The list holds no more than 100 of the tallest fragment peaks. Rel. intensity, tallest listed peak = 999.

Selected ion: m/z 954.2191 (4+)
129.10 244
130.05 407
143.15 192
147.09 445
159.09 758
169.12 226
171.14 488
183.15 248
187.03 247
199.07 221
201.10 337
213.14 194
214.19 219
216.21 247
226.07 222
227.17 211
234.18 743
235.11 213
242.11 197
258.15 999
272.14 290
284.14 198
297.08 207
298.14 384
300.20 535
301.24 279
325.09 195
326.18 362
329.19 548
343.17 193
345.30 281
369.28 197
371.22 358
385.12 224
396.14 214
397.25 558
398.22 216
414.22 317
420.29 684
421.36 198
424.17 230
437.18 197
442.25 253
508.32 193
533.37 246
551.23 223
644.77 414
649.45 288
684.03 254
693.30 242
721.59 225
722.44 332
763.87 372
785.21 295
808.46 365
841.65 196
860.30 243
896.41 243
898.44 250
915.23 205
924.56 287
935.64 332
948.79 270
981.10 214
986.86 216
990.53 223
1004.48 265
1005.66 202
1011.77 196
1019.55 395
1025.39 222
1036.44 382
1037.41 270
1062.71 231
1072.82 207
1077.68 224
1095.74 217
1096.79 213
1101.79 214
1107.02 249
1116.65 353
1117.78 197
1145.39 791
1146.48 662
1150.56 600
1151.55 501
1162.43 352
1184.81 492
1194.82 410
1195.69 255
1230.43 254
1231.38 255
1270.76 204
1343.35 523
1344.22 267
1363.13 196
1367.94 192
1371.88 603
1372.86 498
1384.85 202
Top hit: LGEAAATENNTGPEAVGPSRPLPEAPHGAVDSGMLWSK
ID confidence: high
Formula: C164H257N47O56S; Theoretical neutral mass: 3812.8428 Da; Precursor mass error: +1.2 ppm; Matched intensity: 36%; Bond coverage: 19 of 37; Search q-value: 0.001; Observed mass: 3812.847 Da
Annotated peaks: [(147.09, "y1+"), (234.18, "y2+"), (420.29, "y3+"), (533.37, "y4+"), (808.46, "y7+"), (1150.56, "y11+"), (841.65, "y16++"), (1116.65, "y21++"), (1145.39, "y22++"), (1194.82, "y23++"), (1230.43, "y24++"), (1343.35, "y26++"), (1371.88, "y27++"), (948.79, "y28+++"), (986.86, "y29+++"), (171.14, "b2+"), (300.20, "b3+"), (371.22, "b4+"), (442.25, "b5+"), (129.10, "y1-H2O+"), (216.21, "y2-H2O+"), (1004.48, "y9-H2O+"), (143.15, "a2+"), (272.14, "a3+"), (159.09, "imm. W"), (421.36, "y3+ M+1"), (1005.66, "y9-H2O+ M+1"), (1151.55, "y11+ M+1")]

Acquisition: Sample from Rattus norvegicus. Conditions of this sample: material: cortical neuron lysate; time: 7 days in vitro; extract: GST-14-3-3 epsilon pull-down. Proteins were proteolysed with trypsin. The instrument used was Orbitrap Fusion. Fragments were measured at unit resolution, so match them within 0.5 m/z.